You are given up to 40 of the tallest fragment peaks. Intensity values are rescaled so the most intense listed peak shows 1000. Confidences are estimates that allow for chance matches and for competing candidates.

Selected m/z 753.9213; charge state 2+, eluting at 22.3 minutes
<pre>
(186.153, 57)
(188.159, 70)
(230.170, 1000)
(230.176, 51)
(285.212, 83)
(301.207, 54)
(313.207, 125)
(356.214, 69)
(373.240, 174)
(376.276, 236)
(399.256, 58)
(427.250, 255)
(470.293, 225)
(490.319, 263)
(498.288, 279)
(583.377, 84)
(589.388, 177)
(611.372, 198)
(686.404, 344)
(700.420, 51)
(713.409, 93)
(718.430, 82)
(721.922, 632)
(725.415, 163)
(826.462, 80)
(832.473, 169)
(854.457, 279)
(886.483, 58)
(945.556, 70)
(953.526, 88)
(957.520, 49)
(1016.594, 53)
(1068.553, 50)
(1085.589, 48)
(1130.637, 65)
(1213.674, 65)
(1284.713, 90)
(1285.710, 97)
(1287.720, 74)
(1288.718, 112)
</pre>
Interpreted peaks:
- y1 +K[+229.1629], 376.276
- y2 +N, 490.319
- y3 +V, 589.388
- y4 +E, 718.430
- y5 +N, 832.473
- y6 +L, 945.556
- y7 +A, 1016.594
- y8 +N, 1130.637
- y4-H2O, 700.420
- b2-CH4SO, 427.250
- b3-CH4SO, 498.288
- b4-CH4SO, 611.372
- b5-CH4SO, 725.415
- b6-CH4SO, 854.457
- b7-CH4SO, 953.526
- prec-CH4SO++, 721.922
- tag ion, 230.170
Proposed sequence: [+229.1629]-M[+15.9949]NALNEVNK[+229.1629]
Confidence: near certain
Next best: none close
Modified residues: a TMT 6/10/11-plex tag on the N-terminus, oxidation on M1 and a TMT 6/10/11-plex tag on K9 | Elemental formula: C58[13C]8H113N15[15N]2O20S | Mass error: +0.2 ppm | Order not shown by the fragments: none

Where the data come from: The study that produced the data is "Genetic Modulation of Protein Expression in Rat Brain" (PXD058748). Sample from Rattus norvegicus. Experimental condition: material: whole brain. Digestion enzyme: trypsin. For these measurements the instrument was Orbitrap Fusion and fragmentation was done by HCD.